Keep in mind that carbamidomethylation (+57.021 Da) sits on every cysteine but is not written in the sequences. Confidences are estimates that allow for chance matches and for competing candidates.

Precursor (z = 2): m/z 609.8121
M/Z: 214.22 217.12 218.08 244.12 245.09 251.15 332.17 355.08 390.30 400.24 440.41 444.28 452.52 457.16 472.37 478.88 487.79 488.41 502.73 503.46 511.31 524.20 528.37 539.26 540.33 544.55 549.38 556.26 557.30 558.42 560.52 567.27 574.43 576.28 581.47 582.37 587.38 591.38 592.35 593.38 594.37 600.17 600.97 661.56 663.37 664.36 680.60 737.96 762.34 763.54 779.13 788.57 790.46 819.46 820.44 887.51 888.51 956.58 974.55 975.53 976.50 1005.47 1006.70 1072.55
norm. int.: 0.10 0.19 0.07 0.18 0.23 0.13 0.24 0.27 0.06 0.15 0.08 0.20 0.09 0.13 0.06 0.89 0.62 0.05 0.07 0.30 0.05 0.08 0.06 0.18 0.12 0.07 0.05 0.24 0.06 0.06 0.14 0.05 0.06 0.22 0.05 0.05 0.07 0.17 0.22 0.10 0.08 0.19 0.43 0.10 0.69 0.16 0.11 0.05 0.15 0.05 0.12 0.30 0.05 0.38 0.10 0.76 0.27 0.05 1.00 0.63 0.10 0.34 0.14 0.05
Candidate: LMSPETGLGDAK (prob. 90%)
Modifications: none | Chemical formula: C51H87N13O19S | Bonds covered: 7 of 11 | Protein match: Lipoprotein (MXAN_1689, Q1DBN2) | Residues: 397-408 | Taxon: Myxococcus xanthus | Measured neutral mass: 1217.610 Da | Stretches of unproven order: L1-M2, T6-G7, G9-A11
Assigned peaks: {"y4+": 390.30, "y5+": 503.46, "y8+": 790.46, "y9+": 887.51, "y9++": 444.28, "y10+": 974.55, "y10++": 487.79, "b2+": 245.09, "b3+": 332.17, "b5+": 558.42, "b11+": 1072.55, "y10-H2O+": 956.58, "a2+": 217.12, "p-H2O++": 600.97, "y9+ M+1": 888.51, "y10+ M+1": 975.53}

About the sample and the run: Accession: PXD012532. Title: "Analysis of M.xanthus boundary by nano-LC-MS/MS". Source species: Myxococcus xanthus DK 1622. Experimental condition: strain: DK1622; material: colony cells from interaction zone; medium: CTT agar (1.5%); pairing: wild type with wild type (non-boundary); genotype: wild type. Enzyme used for proteolysis: trypsin. Acquisition: CID on LTQ Orbitrap Velos. Fragment m/z values are accurate only to about 0.5.